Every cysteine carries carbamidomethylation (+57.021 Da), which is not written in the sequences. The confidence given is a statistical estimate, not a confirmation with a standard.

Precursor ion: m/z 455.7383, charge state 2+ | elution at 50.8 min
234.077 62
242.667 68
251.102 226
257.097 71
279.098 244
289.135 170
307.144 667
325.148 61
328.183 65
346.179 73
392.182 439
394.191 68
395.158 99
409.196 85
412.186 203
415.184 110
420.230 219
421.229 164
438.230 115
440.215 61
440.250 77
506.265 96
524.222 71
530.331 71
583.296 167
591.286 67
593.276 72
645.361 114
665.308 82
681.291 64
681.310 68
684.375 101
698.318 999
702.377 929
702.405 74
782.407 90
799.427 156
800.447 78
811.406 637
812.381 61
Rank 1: VLDYICK 99%
Mods: only the fixed ones; Chemical formula: C41H67N9O12S; Precursor mass error: -1.0 ppm; Backbone bonds with an ion: 5 of 6; From protein: Peroxisomal biogenesis factor 11 (pex11, Q10333); Observed mass: 909.462 Da; Stretches of unproven order: C6-K7
Interpreted peaks:
234.077 62 ?
242.667 68 ?
251.102 226 ?
257.097 71 ?
279.098 244 ?
289.135 170 y2-H2O
307.144 667 y2
325.148 61 ?
328.183 65 b3
346.179 73 ?
392.182 439 int LDY
394.191 68 ?
395.158 99 ?
409.196 85 ?
412.186 203 ?
415.184 110 ?
420.230 219 y3
421.229 164 ?
438.230 115 ?
440.215 61 ?
440.250 77 ?
506.265 96 ?
524.222 71 ?
530.331 71 ?
583.296 167 y4
591.286 67 ?
593.276 72 ?
645.361 114 ?
665.308 82 ?
681.291 64 y5-NH3
681.310 68 ?
684.375 101 ?
698.318 999 y5
702.377 929 ?
702.405 74 ?
782.407 90 ?
799.427 156 ?
800.447 78 ?
811.406 637 y6
812.381 61 ?

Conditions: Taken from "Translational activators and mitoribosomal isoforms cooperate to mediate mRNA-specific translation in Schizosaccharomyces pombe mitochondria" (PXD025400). The sample comes from Schizosaccharomyces pombe 927. Peptides were generated by digestion with trypsin. The instrument used was timsTOF Pro.